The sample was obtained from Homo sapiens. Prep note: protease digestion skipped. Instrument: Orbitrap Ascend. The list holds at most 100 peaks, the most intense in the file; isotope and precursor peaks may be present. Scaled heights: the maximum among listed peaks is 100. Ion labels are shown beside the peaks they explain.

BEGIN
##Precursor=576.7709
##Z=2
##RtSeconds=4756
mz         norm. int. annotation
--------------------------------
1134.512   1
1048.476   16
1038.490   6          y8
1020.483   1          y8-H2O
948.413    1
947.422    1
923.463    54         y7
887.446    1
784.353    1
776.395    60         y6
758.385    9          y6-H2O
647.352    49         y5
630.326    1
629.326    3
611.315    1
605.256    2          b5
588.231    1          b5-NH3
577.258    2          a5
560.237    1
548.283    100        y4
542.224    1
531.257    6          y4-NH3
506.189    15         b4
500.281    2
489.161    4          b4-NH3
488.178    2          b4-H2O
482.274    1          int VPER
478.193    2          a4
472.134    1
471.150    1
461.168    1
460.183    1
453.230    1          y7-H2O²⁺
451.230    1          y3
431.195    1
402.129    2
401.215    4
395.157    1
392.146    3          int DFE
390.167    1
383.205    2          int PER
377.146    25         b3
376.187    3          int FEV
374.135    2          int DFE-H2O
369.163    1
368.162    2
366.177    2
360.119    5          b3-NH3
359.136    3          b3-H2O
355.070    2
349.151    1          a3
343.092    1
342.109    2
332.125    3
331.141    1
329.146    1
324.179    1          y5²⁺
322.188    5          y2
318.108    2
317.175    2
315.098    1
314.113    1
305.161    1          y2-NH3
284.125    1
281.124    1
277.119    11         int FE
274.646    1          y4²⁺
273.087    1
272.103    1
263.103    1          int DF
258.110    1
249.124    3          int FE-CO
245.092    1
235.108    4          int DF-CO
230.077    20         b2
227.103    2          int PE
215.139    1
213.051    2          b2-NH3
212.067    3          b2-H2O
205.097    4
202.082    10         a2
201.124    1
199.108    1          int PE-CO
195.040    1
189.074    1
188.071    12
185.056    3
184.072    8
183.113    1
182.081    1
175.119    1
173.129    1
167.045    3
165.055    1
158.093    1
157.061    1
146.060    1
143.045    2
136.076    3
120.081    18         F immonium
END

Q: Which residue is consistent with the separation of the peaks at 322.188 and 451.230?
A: The separation is 129.042, consistent with glutamate (E) at residue mass 129.043.

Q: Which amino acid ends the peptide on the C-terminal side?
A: Phenylalanine, F.

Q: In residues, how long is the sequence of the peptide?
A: Length: 9 residues.

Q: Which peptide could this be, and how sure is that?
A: NDFEVPERF, 99%

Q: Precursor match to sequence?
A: m/z calculated: 576.7696. Resulting error: +2.2 ppm.

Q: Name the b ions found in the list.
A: b2, b3, b4 and b5.

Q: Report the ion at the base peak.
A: mz=548.283; ion=y4; description=the last 4 residues (PERF), charge 1+